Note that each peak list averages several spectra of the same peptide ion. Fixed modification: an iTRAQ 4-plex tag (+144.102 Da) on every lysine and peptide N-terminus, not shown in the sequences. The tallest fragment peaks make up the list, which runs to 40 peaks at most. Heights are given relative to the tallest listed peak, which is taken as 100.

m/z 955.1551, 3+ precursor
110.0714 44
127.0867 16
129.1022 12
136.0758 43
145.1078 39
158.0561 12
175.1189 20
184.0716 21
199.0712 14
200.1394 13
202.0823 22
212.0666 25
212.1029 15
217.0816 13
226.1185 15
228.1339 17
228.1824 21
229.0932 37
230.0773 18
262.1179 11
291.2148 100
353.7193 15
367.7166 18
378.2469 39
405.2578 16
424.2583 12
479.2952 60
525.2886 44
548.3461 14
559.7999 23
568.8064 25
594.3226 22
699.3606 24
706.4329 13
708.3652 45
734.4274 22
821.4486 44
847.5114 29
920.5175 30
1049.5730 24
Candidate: KMWISDSFNSESGSVVLNDTSK 99%
Modifications: only the fixed ones | Backbone bonds with an ion: 13 of 21 | Residues the ladder does not order: K1-M2, S5-D6, F8-N9, S10-V15
Fragment assignments: 145.11 cleaved tag | 184.07 internal-NS-H2O | 199.07 internal-SE-H2O | 200.14 internal-LN-CO | 202.08 internal-NS | 217.08 internal-SE | 228.13 internal-LN | 230.08 internal-ND | 262.12 internal-FN | 291.21 y1 | 367.72 b3^2 | 378.25 y2 | 424.26 b4^2 | 479.30 y3 | 525.29 b6^2 | 548.35 b2 | 559.80 b7-H2O^2 | 568.81 b7^2 | 594.32 y4 | 699.36 b9^2 | 706.43 a3 | 708.37 y5 | 734.43 b3 | 821.45 y6 | 847.51 b4 | 920.52 y7 | 1049.57 b6

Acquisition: Sample from Plasmodium falciparum. Ion dissociation was performed by HCD.